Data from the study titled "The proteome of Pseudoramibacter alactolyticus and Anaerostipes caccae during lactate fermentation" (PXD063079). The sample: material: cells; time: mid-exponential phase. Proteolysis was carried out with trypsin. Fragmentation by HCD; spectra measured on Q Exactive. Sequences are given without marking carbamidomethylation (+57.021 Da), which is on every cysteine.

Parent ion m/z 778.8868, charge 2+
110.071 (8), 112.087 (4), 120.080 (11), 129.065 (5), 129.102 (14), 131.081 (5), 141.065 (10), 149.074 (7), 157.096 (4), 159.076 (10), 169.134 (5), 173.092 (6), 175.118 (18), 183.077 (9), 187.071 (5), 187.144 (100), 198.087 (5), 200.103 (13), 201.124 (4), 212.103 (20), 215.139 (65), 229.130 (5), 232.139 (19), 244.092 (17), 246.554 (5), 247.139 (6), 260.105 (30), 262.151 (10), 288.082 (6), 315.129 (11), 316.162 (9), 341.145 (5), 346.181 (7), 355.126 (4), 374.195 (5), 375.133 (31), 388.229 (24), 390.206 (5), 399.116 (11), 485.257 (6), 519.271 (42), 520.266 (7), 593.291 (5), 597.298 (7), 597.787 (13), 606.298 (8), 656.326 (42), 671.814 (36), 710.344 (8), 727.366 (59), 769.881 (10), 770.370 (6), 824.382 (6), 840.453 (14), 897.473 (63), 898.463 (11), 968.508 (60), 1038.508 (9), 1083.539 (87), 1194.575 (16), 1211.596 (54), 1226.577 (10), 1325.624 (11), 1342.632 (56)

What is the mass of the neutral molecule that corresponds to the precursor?
1555.759 Da, where the mass equals 2 times (m/z − 1.00728).

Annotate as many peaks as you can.
110.071 is imm(H) | 112.087 is imm(R-NH3) | 129.065 is internal AG | 129.102 is internal GV-CO | 157.096 is internal GV | 159.076 is internal DA-CO | 175.118 is y1 | 187.071 is internal DA | 187.144 is a2 | 215.139 is b2 | 232.139 is y2 | 244.092 is internal QD | 260.105 is internal MQ | 315.129 is internal QDA | 346.181 is b3 | 375.133 is internal MQD | 388.229 is y4 | 519.271 is y5 | 597.298 is y12-H2O++ | 597.787 is y12-NH3++ | 606.298 is y12++ | 656.326 is y6 | 671.814 is y13++ | 710.344 is y7-NH3 | 727.366 is y7 | 769.881 is parent-H2O++ | 770.370 is parent-NH3++ | 840.453 is y8 | 897.473 is y9 | 968.508 is y10 | 1038.508 is b10 | 1083.539 is y11 | 1194.575 is y12-NH3 | 1211.596 is y12 | 1226.577 is b12 | 1325.624 is b13 | 1342.632 is y13

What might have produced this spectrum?
1. TIMQDAGLAHMGVGR | 0.99

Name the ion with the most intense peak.
What appears at m/z 187.144 is a2, namely the first 2 residues (TI), charge 1+, minus CO.

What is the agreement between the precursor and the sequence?
A theoretical m/z of 778.8872 puts the error at -0.6 ppm.

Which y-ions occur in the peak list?
y1, y2, y4, y5, y6, y7, y8, y9, y10, y11, y12 and y13.

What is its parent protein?
Cell division protein FtsZ (ftsZ, E6MGC4, Pseudoramibacter alactolyticus), residues 216 to 230.